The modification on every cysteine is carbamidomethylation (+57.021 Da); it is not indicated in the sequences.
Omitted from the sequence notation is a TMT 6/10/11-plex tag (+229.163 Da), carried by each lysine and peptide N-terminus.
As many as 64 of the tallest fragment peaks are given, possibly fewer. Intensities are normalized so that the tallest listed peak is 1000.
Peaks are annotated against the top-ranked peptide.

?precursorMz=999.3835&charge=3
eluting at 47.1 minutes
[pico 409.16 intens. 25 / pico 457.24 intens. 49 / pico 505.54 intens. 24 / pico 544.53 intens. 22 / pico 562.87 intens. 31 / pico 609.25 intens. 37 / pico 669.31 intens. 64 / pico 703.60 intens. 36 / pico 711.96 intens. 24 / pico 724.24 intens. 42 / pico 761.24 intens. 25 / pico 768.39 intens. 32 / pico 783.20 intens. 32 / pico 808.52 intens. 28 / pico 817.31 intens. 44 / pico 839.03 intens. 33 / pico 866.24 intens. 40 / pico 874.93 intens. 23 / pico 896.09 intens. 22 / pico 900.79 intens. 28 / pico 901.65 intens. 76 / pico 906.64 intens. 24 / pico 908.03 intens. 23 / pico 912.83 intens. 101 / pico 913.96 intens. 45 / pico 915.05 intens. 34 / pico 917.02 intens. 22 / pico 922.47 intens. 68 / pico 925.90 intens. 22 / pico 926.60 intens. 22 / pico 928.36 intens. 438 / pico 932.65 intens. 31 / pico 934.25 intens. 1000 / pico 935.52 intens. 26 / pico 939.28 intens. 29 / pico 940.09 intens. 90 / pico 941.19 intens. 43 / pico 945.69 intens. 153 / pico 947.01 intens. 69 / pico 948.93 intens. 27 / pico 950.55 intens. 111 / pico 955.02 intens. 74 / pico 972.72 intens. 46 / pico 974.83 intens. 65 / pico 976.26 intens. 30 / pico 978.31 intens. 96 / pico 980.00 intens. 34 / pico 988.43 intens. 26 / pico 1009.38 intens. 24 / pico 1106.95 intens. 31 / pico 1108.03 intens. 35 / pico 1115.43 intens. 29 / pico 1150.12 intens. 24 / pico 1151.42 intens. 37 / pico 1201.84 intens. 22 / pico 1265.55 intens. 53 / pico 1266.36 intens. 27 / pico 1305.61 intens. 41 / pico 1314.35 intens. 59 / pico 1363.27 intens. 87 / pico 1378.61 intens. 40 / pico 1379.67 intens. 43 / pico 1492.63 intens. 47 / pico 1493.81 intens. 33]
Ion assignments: y3 at 409.16; b2 at 457.24; y10-H3PO4++ at 562.87; y5 at 609.25; y6 at 724.24; y14-H3PO4++ at 817.31; y14++ at 866.24; y15-H3PO4++ at 874.93; b6-H2O at 928.36; b14++ at 945.69; b15-H3PO4++ at 980.00; y9-H3PO4 at 1009.38; y19-H3PO4++ at 1115.43; b9 at 1265.55; b9 iso1 at 1266.36; b21++ at 1363.27; b10 at 1378.61; b10 iso1 at 1379.67; b11 at 1492.63; b11 iso1 at 1493.81
Best candidate: INPDNYGM[Oxidation]DLNS[Phospho]DDS[Phospho]TDDEAHPR, probability 80% / INPDNYGM[Oxidation]DLNS[Phospho]DDST[Phospho]DDEAHPR, probability 20%
Same sequence; the site is what is uncertain.
From protein: Inner centromere protein (INCENP, Q9NQS7); Position in protein: 817-839

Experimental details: organism=Homo sapiens. Nuclear/cytosolic fractionation; LysC/trypsin digestion, TMT labelling and pooling, Fe-NTA phosphopeptide enrichment, high-pH reversed-phase fractionation (6 fractions); nanoLC on Accucore150 C18, Orbitrap Fusion Lumos, SPS-MS3 TMT. Proteins were cut into peptides with trypsin. Instrument = Orbitrap Fusion Lumos; fragmentation = CID. The fragment scans are low resolution (about ±0.5 m/z).